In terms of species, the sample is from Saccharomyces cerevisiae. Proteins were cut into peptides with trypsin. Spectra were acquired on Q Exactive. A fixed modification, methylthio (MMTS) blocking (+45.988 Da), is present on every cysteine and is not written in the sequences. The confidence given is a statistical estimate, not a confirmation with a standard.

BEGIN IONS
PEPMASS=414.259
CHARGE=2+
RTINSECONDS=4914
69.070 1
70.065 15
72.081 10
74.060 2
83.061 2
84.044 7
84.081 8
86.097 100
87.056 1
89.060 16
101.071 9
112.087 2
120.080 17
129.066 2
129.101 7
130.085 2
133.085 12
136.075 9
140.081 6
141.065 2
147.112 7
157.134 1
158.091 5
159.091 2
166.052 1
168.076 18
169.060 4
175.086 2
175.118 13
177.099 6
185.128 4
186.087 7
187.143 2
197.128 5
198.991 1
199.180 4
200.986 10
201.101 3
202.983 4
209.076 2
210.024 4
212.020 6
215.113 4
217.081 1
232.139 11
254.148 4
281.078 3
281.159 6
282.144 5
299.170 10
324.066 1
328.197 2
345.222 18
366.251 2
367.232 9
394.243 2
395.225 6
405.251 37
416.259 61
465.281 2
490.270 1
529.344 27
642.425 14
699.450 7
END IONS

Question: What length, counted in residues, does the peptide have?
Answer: Number of residues: 8.

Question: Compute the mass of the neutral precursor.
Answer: That works out to 826.503 Da: (m/z − 1.00728) × 2.

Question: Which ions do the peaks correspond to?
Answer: 84.044 [immonium Q-NH3]; 86.097 [immonium L/I]; 101.071 [a1+]; 112.087 [immonium R-NH3]; 157.134 [internal IA-CO]; 158.091 [a2+]; 168.076 [b2-H2O+]; 169.060 [b2-NH3+]; 175.118 [y1+]; 185.128 [internal IA]; 186.087 [b2+]; 215.113 [y2-NH3+]; 232.139 [y2+]; 281.159 [b3-H2O+]; 282.144 [b3-NH3+]; 299.170 [b3+]; 328.197 [y3-NH3+]; 345.222 [y3+]; 394.243 [b4-H2O+]; 395.225 [b4-NH3+]; 405.251 [precursor-H2O++]; 416.259 [y4+]; 465.281 [b5-H2O+]; 529.344 [y5+]; 642.425 [y6+]; 699.450 [y7+]

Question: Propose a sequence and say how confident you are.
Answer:
- QGLIALGR [99%]

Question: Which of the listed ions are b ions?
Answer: b2 and b3.

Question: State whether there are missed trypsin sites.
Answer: None present.